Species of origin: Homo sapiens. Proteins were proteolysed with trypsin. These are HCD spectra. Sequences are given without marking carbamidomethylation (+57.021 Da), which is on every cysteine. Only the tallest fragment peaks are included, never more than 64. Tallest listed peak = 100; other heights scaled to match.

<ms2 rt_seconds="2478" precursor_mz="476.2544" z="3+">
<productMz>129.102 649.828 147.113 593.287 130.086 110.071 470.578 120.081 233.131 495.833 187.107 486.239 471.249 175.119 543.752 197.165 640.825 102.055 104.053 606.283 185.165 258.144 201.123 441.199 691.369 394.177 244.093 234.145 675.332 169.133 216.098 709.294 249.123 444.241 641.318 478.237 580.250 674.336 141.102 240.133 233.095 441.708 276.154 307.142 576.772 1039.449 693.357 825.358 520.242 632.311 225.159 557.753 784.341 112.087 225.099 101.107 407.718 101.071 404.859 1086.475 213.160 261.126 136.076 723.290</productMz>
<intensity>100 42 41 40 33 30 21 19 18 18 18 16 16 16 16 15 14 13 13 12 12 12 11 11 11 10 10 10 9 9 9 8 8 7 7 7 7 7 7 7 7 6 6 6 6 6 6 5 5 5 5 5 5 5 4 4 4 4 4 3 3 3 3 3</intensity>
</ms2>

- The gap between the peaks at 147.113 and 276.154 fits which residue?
  The spacing comes out at 129.041. That corresponds to glutamate (E), residue mass 129.043.

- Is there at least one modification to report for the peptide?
  Negative.

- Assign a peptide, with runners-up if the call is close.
  KLVDCHRELEK
Match confidence: 0.99

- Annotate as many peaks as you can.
  101.11 a1 | 102.06 immonium E | 110.07 immonium H | 112.09 immonium R-NH3 | 129.10 y1-H2O | 130.09 y1-NH3 | 147.11 y1 | 225.16 b2-NH3 | 258.14 y2-H2O | 276.15 y2 | 470.58 precursor-NH3+++ | 486.24 y7++ | 543.75 y8++ | 593.29 y9++ | 632.31 b10-NH3++ | 640.83 b10++ | 641.32 y10-NH3++ | 649.83 y10++

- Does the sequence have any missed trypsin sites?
  2 in total, after K1 and R7.

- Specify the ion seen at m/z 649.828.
  The annotation at m/z 649.828 is y10++, which stands for the last 10 residues (LVDCHRELEK), charge 2+.

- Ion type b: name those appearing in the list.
  b10.

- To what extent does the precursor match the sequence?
  By calculation the m/z is 476.2539, which means an error of +1.1 ppm.